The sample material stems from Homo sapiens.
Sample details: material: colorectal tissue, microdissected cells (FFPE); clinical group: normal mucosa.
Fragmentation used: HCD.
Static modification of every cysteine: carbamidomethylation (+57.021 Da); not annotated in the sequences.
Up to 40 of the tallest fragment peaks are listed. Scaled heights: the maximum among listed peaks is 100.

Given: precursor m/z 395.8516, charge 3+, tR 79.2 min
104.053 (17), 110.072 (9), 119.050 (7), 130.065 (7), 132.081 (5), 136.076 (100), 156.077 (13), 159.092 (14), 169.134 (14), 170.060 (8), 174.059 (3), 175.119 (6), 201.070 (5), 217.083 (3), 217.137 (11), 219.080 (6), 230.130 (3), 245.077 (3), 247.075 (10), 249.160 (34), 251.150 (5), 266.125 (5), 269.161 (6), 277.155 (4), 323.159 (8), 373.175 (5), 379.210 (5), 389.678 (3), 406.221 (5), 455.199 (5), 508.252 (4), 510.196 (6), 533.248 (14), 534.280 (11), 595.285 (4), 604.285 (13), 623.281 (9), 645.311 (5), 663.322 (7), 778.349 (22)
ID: YLMDEGAHLH (99%)
Theoretical neutral mass: 1184.5284 Da
Error: +3.8 ppm
Taxon: Homo sapiens
Observed mass: 1184.533 Da
Residues the ladder does not order: Y1-L2, G6-A7
Peak assignments: 136.076 -> Y immonium, 249.160 -> a2+, 778.349 -> y7+, 104.053 -> M immonium, 156.077 -> y1+, 534.280 -> y5+, 247.075 -> MD internal, 110.072 -> H immonium, 323.159 -> y6-H2O++, 663.322 -> y6+, 269.161 -> y2+, 219.080 -> MD-CO internal, 266.125 -> GAH internal, 455.199 -> y8++, 251.150 -> y2-H2O+, 645.311 -> y6-H2O+, 379.210 -> GAHL internal, 406.221 -> y3+, 277.155 -> b2+, 245.077 -> DE internal, 217.083 -> DE-CO internal, 389.678 -> y7++